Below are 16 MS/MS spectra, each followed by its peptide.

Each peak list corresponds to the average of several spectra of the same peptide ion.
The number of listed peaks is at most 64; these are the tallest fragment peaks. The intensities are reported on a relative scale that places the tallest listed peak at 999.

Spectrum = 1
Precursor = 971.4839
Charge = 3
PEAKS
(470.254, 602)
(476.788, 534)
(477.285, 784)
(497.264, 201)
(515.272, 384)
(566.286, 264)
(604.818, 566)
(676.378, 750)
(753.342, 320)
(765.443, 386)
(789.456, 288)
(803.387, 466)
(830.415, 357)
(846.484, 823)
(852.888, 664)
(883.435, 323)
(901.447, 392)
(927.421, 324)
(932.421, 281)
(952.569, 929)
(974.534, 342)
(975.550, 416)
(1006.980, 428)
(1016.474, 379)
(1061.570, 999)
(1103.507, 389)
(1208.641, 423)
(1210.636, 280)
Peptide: VSQSLSDLADSSSDLQAFSQGLSTLLDK
Certainty: fairly confident
Modified residues: none | Residues whose order the peaks leave open: V1-L5, S6-L8, S12-A17, S23-K28
Peak annotations: 1061.57 = y10 | 846.48 = y8 | 676.38 = y6 | 604.82 = y11++ | 1208.64 = y11 | 975.55 = y9 iso1 | 901.45 = b9 | 1103.51 = b11 | 515.27 = b5 | 1016.47 = b10 | 830.42 = b8 | 974.53 = y9 | 883.44 = b9-H2O | 789.46 = y7 | 497.26 = b5-H2O

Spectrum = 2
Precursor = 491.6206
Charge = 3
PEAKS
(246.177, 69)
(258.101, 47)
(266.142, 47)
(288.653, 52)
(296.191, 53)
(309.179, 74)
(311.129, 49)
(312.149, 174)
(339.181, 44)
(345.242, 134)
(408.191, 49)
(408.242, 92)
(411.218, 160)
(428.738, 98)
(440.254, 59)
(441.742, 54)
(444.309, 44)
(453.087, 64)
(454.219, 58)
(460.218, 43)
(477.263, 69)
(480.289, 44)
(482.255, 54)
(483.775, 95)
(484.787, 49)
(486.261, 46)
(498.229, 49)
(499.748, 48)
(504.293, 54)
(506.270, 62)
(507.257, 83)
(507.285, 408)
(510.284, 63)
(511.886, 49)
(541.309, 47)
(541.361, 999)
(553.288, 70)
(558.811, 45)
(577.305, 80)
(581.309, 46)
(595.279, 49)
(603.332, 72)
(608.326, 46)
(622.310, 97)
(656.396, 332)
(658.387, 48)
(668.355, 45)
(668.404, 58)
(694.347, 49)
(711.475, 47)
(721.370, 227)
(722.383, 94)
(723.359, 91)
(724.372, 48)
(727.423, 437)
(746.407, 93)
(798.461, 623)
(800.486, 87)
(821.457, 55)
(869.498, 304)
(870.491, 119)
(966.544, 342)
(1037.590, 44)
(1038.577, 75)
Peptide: VAPAPAPAAADPVVVK
Certainty: confident
Modified residues: none | Residues whose order the peaks leave open: V1-P3, A4-P5, V15-K16
Peak annotations: 541.36 = y5 | 798.46 = y8 | 727.42 = y7 | 507.29 = b6 | 966.54 = y10 | 656.40 = y6 | 869.50 = y9 | 312.15 = internal-DPV | 411.22 = internal-DPVV | 345.24 = y3 | 870.49 = y9 iso1 | 483.78 = y10++ | 746.41 = b9 | 603.33 = y13++ | 246.18 = y2 | 510.28 = y11-H2O++ | 296.19 = internal-PVV | 258.10 = internal-AAD | 266.14 = internal-PAP | 558.81 = y12-H2O++ | 444.31 = y4 | 1037.59 = y11

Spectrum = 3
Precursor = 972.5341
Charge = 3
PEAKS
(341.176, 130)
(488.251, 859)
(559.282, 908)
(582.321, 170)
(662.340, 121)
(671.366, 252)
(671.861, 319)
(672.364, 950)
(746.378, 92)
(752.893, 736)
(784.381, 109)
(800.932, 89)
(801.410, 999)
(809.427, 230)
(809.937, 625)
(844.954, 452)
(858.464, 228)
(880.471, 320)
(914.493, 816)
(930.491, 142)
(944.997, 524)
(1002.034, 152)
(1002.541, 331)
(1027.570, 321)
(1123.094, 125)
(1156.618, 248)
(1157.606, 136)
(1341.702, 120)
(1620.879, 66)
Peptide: VGTGAPVYLAAVLEYLAAELLELAGNAAR
Certainty: fairly confident
Modified residues: none | Residues whose order the peaks leave open: V1-V7, Y8-L9, A10-E14, Y15-A18, G25-R29
Peak annotations: 801.41 = y8 | 672.36 = y7 | 559.28 = y6 | 488.25 = y5 | 914.49 = y9 | 1027.57 = y10 | 1156.62 = y11 | 858.46 = b9 | 582.32 = b7 | 1157.61 = y11 iso1 | 1341.70 = b14 | 784.38 = y8-NH3

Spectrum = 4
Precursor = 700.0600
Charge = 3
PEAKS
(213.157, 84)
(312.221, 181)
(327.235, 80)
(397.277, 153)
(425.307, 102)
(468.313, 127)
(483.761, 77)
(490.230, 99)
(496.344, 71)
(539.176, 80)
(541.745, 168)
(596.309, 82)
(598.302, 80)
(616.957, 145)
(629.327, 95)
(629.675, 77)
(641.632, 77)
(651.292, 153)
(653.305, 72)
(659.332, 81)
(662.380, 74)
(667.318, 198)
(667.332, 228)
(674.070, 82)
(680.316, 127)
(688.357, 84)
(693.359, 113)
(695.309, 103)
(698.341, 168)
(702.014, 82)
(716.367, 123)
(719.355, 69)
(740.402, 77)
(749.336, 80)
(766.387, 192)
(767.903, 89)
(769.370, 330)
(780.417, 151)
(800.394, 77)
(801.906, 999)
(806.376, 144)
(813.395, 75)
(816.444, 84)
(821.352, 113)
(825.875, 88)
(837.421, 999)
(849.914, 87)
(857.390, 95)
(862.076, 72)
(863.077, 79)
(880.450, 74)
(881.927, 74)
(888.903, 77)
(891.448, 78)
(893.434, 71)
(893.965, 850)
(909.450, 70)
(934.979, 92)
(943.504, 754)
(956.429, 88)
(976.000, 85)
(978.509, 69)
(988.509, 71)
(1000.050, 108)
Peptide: VLVLAATNRPFDLDEAVVR
Certainty: fairly confident
Modified residues: none | Residues whose order the peaks leave open: V1-L2, T7-L13, D14-R19
Peak annotations: 837.42 = y15++ | 801.91 = y14++ | 893.97 = y16++ | 943.50 = y17++ | 766.39 = y13++ | 312.22 = b3 | 397.28 = internal-LVLA | 425.31 = b4 | 629.33 = y17+++ | 934.98 = y17-NH3++ | 213.16 = b2 | 688.36 = y6 | 596.31 = y16+++ | 496.34 = b5

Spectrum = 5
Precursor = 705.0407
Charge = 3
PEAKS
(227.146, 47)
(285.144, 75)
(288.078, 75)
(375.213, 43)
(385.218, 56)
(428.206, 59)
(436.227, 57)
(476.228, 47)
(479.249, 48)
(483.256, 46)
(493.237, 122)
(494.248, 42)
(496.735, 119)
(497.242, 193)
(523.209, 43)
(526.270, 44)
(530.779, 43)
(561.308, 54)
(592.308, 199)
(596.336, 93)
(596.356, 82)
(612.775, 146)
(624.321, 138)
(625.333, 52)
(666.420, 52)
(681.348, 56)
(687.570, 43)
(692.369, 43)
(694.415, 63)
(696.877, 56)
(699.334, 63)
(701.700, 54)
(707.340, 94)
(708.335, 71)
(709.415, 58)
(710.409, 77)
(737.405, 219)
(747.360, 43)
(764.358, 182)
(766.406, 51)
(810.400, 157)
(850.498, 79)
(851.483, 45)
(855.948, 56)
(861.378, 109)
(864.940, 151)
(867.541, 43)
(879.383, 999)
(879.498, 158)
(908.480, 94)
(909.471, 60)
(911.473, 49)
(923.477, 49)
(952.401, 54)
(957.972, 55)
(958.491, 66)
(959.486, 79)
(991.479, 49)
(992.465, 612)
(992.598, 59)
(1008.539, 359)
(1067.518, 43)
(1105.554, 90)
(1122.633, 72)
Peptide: VVWPIVGQEILN[+0.9840]GDVGGGFR
Certainty: confident
Modified residues: deamidation on N12 | Source protein: Photosystem I P700 chlorophyll a apoprotein A1 (psaA, P04966) | Organism: Zea mays | Residues whose order the peaks leave open: P4-V6, G7-Q8, G17-R20
Peak annotations: 879.38 = y9 | 992.47 = y10 | 1008.54 = b9 | 592.31 = y6 | 764.36 = y8 | 879.50 = b8 | 864.94 = y17++ | 624.32 = internal-PIVGQE | 493.24 = y5 | 496.74 = y10++ | 861.38 = y9-H2O | 707.34 = y7 | 1105.55 = y11 | 288.08 = internal-N[+0.9840]GD | 708.34 = y7 iso1 | 694.42 = b6 | 428.21 = internal-GQEI | 436.23 = y4 | 385.22 = b3 | 855.95 = y17-H2O++ | 957.97 = y18++ | 625.33 = internal-PIVGQE iso1 | 666.42 = a6 | 476.23 = y5-NH3 | 494.25 = y5 iso1

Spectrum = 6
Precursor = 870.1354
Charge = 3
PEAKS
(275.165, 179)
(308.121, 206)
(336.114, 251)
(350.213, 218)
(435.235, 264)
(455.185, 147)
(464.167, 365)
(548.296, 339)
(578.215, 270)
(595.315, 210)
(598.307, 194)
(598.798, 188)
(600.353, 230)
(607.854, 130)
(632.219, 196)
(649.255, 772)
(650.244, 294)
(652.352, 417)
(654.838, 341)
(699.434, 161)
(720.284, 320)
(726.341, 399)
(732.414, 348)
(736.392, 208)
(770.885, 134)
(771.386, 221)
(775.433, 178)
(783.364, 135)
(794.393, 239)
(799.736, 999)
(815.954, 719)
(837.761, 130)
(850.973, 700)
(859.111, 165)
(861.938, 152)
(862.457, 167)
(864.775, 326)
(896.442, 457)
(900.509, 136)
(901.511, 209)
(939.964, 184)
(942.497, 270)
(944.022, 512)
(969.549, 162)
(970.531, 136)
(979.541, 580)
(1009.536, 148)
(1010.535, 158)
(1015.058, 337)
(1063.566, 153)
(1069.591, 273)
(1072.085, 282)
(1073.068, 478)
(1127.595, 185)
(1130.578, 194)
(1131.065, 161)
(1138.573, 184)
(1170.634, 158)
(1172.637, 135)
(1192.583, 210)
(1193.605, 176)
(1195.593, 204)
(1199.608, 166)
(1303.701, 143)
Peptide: VIHDNFGIIEGLMTTVHAITVTAR
Certainty: fairly confident
Modified residues: none | Residues whose order the peaks leave open: V1-H3, D4-F6, M13-T14, T15-R24
Peak annotations: 1073.07 = b20-H2O++ | 896.44 = b8 | 726.34 = b6 | 654.84 = b12++ | 771.39 = b14++ iso1 | 350.21 = b3 | 1195.59 = b11 | 598.31 = b11++ | 1138.57 = b10 | 1010.54 = b9 iso1 | 1063.57 = y20-H2O++ | 861.94 = b16-H2O++ | 1009.54 = b9 | 783.36 = b7 | 770.89 = b14++

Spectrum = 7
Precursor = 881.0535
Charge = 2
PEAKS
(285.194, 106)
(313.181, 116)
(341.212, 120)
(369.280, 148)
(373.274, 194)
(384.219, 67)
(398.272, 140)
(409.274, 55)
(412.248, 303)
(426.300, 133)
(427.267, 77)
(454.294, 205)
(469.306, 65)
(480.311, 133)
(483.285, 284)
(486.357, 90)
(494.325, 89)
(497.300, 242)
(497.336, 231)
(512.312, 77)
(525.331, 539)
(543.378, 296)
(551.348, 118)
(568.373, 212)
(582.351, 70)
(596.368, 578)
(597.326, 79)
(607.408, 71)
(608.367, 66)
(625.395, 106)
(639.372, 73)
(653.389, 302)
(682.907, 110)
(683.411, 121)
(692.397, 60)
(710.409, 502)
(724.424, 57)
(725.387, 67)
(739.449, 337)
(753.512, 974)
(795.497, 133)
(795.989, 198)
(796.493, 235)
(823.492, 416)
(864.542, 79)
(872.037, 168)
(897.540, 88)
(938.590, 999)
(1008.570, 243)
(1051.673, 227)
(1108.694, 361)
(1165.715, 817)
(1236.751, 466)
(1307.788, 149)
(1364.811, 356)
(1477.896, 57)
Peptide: VALLGAAGGIGQPLGLLIK
Certainty: confident
Modified residues: none | Residues whose order the peaks leave open: V1-A2, G11-Q12, P13-L14, L17-K19
Peak annotations: 938.59 = y9 | 753.51 = y7 | 1165.72 = y12 | 596.37 = b7 | 525.33 = b6 | 710.41 = b9 | 1236.75 = y13 | 823.49 = b10 | 1108.69 = y11 | 1364.81 = y15 | 739.45 = y16++ | 653.39 = b8 | 543.38 = y5 | 1008.57 = b12 | 796.49 = y17++ iso1 | 497.34 = a6 | 1051.67 = y10 | 568.37 = a7 | 454.29 = b5 | 795.99 = y17++ | 373.27 = y3 | 872.04 = precursor-H2O++ | 1307.79 = y14 | 426.30 = a5 | 795.50 = a10 | 683.41 = y15++ iso1 | 313.18 = internal-LGAA | 682.91 = y15++ | 625.40 = a8 | 486.36 = y4 | 494.33 = internal-PLGLL | 864.54 = y8-NH3 | 607.41 = internal-PLGLLI | 692.40 = b9-H2O | 1477.90 = y16

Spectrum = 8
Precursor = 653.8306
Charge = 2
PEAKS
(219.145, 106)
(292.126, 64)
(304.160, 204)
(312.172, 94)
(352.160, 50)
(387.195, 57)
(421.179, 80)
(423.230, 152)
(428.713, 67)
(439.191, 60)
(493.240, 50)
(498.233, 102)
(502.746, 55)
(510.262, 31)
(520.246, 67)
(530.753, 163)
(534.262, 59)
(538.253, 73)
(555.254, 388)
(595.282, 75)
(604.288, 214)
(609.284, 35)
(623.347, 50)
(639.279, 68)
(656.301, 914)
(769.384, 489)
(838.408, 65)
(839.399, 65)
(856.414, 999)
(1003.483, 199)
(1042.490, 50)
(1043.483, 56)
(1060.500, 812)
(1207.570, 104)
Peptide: VFGFSITGGEHR
Certainty: confident
Modified residues: none | Residues whose order the peaks leave open: G9-E10, H11-R12
Peak annotations: 856.41 = y8 | 656.30 = y6 | 1060.50 = y10 | 769.38 = y7 | 555.25 = y5 | 604.29 = y11++ | 304.16 = b3 | 1003.48 = y9 | 530.75 = y10++ | 219.15 = a2 | 1207.57 = y11 | 498.23 = y4 | 312.17 = y2 | 595.28 = y11-H2O++ | 538.25 = b5 | 639.28 = y6-NH3 | 520.25 = b5-H2O | 428.71 = y8++ | 839.40 = y8-H2O iso1 | 838.41 = y8-H2O | 292.13 = internal-GFS | 439.19 = internal-FGFS | 1043.48 = y10-NH3 | 352.16 = internal-FGF | 1042.49 = y10-H2O | 493.24 = y9-H2O++ | 510.26 = a5

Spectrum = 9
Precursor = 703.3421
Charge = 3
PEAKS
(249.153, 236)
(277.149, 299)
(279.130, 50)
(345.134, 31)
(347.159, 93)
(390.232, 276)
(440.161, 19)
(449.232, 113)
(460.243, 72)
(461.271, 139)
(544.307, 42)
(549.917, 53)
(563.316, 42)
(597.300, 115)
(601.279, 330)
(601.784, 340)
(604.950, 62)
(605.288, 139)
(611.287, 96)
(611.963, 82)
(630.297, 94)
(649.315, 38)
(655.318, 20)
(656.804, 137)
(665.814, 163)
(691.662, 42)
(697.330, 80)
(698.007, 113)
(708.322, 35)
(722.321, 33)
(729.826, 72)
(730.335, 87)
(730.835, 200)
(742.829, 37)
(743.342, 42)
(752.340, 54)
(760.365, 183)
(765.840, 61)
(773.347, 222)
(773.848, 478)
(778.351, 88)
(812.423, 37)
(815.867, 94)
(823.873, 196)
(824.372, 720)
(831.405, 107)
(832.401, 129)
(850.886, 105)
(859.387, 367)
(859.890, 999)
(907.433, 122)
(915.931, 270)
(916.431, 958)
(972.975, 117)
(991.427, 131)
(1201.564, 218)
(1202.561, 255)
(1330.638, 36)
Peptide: YLIATSEQ[+0.9840]PLC[+57.0215]AYHLGDR
Certainty: confident
Modified residues: deamidation on Q8 and carbamidomethylation on C11 | Residues whose order the peaks leave open: P9-L10, G16-R18
Peak annotations: 859.89 = y15++ | 916.43 = y16++ | 824.37 = y14++ | 773.85 = y13++ | 601.78 = y10++ iso1 | 601.28 = y10++ | 277.15 = b2 | 390.23 = b3 | 1202.56 = y10 iso1 | 249.15 = a2 | 1201.56 = y10 | 760.37 = y6 | 665.81 = y11++ | 461.27 = b4 | 656.80 = y11-H2O++ | 991.43 = y8 | 907.43 = b8 | 972.98 = y17++ | 597.30 = y5 | 831.41 = y7 | 850.89 = y15-H2O++ | 611.29 = y16+++ | 815.87 = b14-H2O++ | 347.16 = y3 | 730.34 = y12++ | 697.33 = precursor-H2O+++ | 460.24 = y4 | 544.31 = b5-H2O | 743.34 = y6-NH3 | 1330.64 = y11

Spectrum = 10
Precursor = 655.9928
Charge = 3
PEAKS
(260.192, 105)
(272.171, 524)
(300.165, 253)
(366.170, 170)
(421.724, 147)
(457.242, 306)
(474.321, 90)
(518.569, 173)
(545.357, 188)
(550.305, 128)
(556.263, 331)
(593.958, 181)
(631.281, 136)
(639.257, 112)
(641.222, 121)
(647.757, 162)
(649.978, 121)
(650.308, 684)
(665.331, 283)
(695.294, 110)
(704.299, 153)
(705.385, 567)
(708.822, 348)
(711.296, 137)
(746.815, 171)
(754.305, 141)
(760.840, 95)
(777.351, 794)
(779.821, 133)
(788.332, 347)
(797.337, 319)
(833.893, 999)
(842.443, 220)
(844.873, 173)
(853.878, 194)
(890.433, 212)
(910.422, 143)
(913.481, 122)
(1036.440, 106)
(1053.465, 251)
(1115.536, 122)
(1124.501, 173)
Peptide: WILHDWSDAHC[+57.0215]ATLLK
Certainty: confident
Modified residues: carbamidomethylation on C11 | Source protein: Caffeic acid 3-O-methyltransferase (COMT, Q06509) | Organism: Zea mays | Residues whose order the peaks leave open: S7-D8
Peak annotations: 833.89 = y14++ | 777.35 = y13++ | 650.31 = precursor-NH3+++ | 705.39 = y6 | 272.17 = a2 | 708.82 = y12++ | 788.33 = b13-H2O++ | 556.26 = y14+++ | 797.34 = b13++ | 457.24 = y8++ | 665.33 = b5 | 300.17 = b2 | 1053.47 = b8 | 842.44 = y7 | 890.43 = y15++ | 853.88 = b14++ | 545.36 = y5 | 593.96 = y15+++ | 844.87 = b14-H2O++ | 1124.50 = b9 | 518.57 = y13+++ | 746.82 = b12++ | 366.17 = internal-LHD | 421.72 = y7++ | 910.42 = b15++ | 711.30 = b11++ | 631.28 = b10++ | 550.31 = b4 | 913.48 = y8 | 1115.54 = y10 | 649.98 = precursor-H2O+++ | 260.19 = y2 | 474.32 = y4

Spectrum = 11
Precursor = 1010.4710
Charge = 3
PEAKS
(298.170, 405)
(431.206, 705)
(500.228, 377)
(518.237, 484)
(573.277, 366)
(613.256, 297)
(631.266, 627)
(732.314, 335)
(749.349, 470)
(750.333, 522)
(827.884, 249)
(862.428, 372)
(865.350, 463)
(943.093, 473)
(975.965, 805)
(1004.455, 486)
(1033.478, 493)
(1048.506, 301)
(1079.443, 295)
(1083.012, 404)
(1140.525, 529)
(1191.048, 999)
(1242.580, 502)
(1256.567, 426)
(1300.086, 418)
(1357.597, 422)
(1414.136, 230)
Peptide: TTLDSMTDVDPTVHASFYWISSQYHK
Certainty: fairly confident
Modified residues: none | Residues whose order the peaks leave open: P11-Y18, S21-K26
Peak annotations: 1191.05 = y20++ | 975.97 = y16++ | 431.21 = b4 | 631.27 = b6-H2O | 1140.53 = y19++ | 1033.48 = y17++ | 1004.46 = precursor-H2O+++ | 518.24 = b5 | 943.09 = y24+++ | 749.35 = y6 | 865.35 = b8 | 1256.57 = y21++ | 1357.60 = y23++ | 1300.09 = y22++ | 298.17 = b3-H2O | 1083.01 = y18++ | 500.23 = b5-H2O | 862.43 = y7 | 732.31 = b7-H2O | 1048.51 = y8 | 1079.44 = b10 | 1414.14 = y24++

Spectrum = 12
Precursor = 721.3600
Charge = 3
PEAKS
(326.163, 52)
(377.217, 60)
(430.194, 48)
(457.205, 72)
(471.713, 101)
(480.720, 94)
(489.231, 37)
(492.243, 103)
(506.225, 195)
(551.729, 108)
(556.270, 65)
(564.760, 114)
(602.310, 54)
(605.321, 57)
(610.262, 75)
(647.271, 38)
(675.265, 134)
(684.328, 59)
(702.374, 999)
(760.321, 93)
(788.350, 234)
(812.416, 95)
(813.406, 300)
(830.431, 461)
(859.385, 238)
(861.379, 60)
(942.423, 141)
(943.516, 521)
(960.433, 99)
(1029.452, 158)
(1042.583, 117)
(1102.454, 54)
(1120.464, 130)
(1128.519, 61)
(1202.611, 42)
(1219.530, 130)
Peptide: VN[+0.9840]GGASGMLATC[+57.0215]VIQPIDMVK
Certainty: confident
Modified residues: deamidation on N2 and carbamidomethylation on C12 | Residues whose order the peaks leave open: V1-M8, M19-K21
Peak annotations: 702.37 = y6 | 943.52 = y8 | 830.43 = y7 | 813.41 = y7-NH3 | 859.39 = b10 | 788.35 = b9 | 942.42 = b11-H2O | 675.27 = b8 | 1120.46 = b12 | 1219.53 = b13 | 1042.58 = y9 | 492.24 = y4 | 960.43 = b11 | 812.42 = y7-H2O | 457.21 = internal-PIDM | 556.27 = internal-PIDMV | 377.22 = y3 | 605.32 = y5 | 1102.45 = b12-H2O | 326.16 = internal-PID | 1202.61 = y10 | 647.27 = a8

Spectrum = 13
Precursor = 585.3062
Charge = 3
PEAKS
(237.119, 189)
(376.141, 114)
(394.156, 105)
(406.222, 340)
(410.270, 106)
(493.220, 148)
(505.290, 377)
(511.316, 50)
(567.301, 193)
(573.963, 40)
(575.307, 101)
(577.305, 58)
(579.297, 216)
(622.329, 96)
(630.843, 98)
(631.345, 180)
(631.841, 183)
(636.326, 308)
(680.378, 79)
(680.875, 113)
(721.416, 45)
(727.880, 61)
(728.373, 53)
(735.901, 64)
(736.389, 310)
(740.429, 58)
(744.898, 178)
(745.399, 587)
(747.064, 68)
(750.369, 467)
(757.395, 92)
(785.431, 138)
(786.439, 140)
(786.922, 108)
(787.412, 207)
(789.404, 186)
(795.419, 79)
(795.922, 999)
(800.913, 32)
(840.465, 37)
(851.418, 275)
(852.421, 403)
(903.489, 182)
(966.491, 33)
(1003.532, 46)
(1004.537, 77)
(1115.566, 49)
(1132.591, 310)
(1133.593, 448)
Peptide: YTEVKPALTN[+0.9840]MVSATK
Certainty: confident
Modified residues: deamidation on N10 | Residues whose order the peaks leave open: P6-A7, S13-K16
Peak annotations: 795.92 = y15++ | 745.40 = y14++ | 1133.59 = y11 | 852.42 = y8 | 505.29 = y5 | 406.22 = y4 | 736.39 = y14-H2O++ | 636.33 = y6 | 579.30 = precursor-H2O+++ | 787.41 = y15-NH3++ | 567.30 = y11++ | 237.12 = a2 | 789.40 = b7 | 631.84 = y12++ iso1 | 631.35 = y12++ | 744.90 = b14-H2O++ | 493.22 = b4 | 376.14 = b3-H2O | 680.88 = y13++ | 786.92 = y15-H2O++ | 410.27 = internal-KPAL | 394.16 = b3 | 622.33 = y12-H2O++ | 795.42 = b15-H2O++ | 1115.57 = y11-H2O | 1003.53 = b9

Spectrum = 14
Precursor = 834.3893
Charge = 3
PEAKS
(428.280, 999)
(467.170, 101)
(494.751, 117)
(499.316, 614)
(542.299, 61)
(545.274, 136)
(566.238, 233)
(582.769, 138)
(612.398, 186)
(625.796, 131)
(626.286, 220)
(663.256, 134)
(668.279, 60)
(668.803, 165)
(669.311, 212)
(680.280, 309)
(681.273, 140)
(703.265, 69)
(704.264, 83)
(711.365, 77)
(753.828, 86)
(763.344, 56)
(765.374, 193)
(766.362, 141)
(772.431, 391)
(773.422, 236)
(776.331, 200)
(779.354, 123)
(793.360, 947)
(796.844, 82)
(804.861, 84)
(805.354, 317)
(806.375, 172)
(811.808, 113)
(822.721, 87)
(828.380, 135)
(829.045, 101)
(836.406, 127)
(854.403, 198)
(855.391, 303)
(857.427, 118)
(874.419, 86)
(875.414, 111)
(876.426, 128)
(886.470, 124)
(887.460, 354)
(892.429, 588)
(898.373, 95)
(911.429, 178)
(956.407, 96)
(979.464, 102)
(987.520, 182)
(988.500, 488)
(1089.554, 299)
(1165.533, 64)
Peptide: YTSDVNIVSN[+0.9840]ASC[+57.0215]TTN[+0.9840]C[+57.0215]LAPLAK
Certainty: confident
Modified residues: deamidation on N10, carbamidomethylation on C13, deamidation on N16 and carbamidomethylation on C17 | Residues whose order the peaks leave open: Y1-D4, N10-A11, S12-C13, P20-K23
Peak annotations: 428.28 = y4 | 793.36 = b7 | 499.32 = y5 | 892.43 = b8 | 988.50 = y9 | 772.43 = y7 | 887.46 = y8 | 805.35 = y15++ | 680.28 = b6 | 1089.55 = y10 | 773.42 = y7 iso1 | 566.24 = b5 | 669.31 = y12++ iso1 | 776.33 = b7-NH3 | 765.37 = a7 | 612.40 = y6 | 911.43 = y17++ | 668.80 = y12++ | 681.27 = b6 iso1 | 545.27 = y10++ | 828.38 = precursor-H2O+++ | 663.26 = b6-NH3 | 494.75 = y9++ | 875.41 = b8-NH3 | 979.46 = b9 | 467.17 = b4 | 874.42 = b8-H2O | 796.84 = y15-NH3++ | 1165.53 = b11

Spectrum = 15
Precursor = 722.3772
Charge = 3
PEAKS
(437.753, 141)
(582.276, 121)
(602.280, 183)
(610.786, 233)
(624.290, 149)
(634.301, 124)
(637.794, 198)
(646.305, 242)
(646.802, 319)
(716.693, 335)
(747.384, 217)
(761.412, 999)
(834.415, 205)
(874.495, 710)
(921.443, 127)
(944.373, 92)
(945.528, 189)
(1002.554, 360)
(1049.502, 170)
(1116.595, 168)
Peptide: VWHPNISSQNGAIC[+57.0215]LDILK
Certainty: confident
Modified residues: carbamidomethylation on C14 | Residues whose order the peaks leave open: V1-N5, C14-K19
Peak annotations: 761.41 = y6 | 874.50 = y7 | 1002.55 = y9 | 716.69 = precursor-NH3+++ | 646.80 = b12++ iso1 | 646.31 = b12++ | 610.79 = b11++ | 747.38 = b6 | 834.42 = b7 | 637.79 = b12-NH3++ | 945.53 = y8 | 1049.50 = b9 | 1116.60 = y10 | 437.75 = y7++ | 921.44 = b8 | 634.30 = b5 | 582.28 = b10++

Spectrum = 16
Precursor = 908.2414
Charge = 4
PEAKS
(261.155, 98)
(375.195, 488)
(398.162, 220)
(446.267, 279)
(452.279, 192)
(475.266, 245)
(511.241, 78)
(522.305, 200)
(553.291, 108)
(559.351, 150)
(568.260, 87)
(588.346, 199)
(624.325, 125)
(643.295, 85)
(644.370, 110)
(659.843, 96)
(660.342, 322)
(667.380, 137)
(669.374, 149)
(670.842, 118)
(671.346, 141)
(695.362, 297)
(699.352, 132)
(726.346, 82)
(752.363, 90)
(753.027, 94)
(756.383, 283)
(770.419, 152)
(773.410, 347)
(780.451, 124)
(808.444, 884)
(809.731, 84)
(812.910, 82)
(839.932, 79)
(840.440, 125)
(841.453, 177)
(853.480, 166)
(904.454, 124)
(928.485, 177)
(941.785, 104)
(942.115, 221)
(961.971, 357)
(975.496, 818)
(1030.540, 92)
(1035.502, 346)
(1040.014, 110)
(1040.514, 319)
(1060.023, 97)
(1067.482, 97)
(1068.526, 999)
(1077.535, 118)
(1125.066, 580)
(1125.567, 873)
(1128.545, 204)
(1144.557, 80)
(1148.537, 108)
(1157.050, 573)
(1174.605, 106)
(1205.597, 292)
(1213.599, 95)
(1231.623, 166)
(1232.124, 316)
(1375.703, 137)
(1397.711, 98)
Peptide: VPVGGATLGRIFNVLGEPIDNLGPVDTSATFPIHR
Certainty: fairly confident
Modified residues: none | Source protein: ATP synthase subunit beta, chloroplastic (atpB, P00827) | Organism: Zea mays | Residues whose order the peaks leave open: V1-F12, P18-D20, N21-L22, P24-V25, D26-T27, P32-R35
Peak annotations: 1068.53 = y20++ | 1125.57 = y21++ iso1 | 975.50 = y18++ | 1125.07 = y21++ | 375.20 = internal-IFN | 1232.12 = y23++ iso1 | 522.31 = y4 | 928.49 = y8 | 841.45 = y7 | 1231.62 = y23++ | 770.42 = y6 | 669.37 = y5 | 671.35 = y12++ iso1 | 699.35 = y13++ | 670.84 = y12++ | 1040.01 = y19++ | 553.29 = internal-PIDNL | 1174.61 = y22++ | 1397.71 = y13 | 1060.02 = y20-NH3++ | 812.91 = y15++ | 1144.56 = y10

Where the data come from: Sample origin: Zea mays. Method used for fragmentation: CID.